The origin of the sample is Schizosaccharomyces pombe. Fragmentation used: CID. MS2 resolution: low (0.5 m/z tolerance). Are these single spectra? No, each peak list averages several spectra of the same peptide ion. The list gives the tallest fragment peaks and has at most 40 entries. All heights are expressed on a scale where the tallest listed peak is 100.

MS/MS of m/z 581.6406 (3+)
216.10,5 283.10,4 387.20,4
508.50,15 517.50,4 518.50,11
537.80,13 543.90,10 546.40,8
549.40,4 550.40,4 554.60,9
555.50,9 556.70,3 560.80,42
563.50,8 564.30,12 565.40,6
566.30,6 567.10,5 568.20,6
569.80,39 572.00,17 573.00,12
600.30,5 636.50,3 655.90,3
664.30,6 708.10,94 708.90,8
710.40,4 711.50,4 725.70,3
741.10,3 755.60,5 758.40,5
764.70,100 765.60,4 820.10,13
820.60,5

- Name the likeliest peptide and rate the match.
  NTLSQLAIEHAAFAEK (firm)

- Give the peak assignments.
  636.50 y6, 508.50 y9^2, 600.30 y11^2, 664.30 y12^2, 708.10 y13^2, 764.70 y14^2, 216.10 b2, 554.60 b10^2, 537.80 y15-H2O^3, 710.40 b7-H2O, 543.90 y10^2 or y15^3